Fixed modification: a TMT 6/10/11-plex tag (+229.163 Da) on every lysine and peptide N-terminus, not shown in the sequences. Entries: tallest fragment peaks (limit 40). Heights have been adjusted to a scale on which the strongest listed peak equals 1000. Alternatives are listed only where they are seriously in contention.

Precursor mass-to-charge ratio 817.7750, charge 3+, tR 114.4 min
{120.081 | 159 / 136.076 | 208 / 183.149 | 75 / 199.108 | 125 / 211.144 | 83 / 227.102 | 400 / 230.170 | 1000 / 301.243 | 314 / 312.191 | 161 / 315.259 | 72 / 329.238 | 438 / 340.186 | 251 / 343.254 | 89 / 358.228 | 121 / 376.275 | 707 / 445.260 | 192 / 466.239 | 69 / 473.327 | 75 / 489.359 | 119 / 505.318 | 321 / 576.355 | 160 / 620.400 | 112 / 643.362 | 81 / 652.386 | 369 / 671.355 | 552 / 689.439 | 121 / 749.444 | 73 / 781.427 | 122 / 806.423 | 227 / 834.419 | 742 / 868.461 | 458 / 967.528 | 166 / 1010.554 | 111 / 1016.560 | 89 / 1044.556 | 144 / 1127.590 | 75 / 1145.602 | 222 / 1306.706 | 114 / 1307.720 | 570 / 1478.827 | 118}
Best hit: QSPEYPLTPELVSEFEK (confidence 0.99)
Mods: only the fixed ones | Calculated mass: 2450.2987 Da | Precursor mass error: +1.8 ppm | Bonds covered: 12 of 16 | Neutral mass: 2450.303 Da
Fragment annotation: imm. F 120.081, imm. Y 136.076, PL-CO internal 183.149, TP internal 199.108, PL internal 211.144, PE internal 227.102, tag ion 230.170, PLT internal 312.191, PEL internal 340.186, b1 358.228, y1 376.275, b2 445.260, y2 505.318, a4 643.362, y3 652.386, b4 671.355, y4 781.427, a5 806.423, b5 834.419, y5 868.461, y6 967.528, a7 1016.560, b7 1044.556, b8-H2O 1127.590, b8 1145.602, y9 1306.706

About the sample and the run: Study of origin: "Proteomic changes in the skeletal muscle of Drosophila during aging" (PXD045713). Source species: Drosophila melanogaster. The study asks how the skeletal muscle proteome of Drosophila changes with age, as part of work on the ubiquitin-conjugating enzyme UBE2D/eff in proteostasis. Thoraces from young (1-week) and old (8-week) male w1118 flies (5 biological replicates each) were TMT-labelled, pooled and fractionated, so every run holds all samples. Peptides were generated by digestion with trypsin. Peptides were fragmented with HCD and the spectra were recorded on Orbitrap Fusion.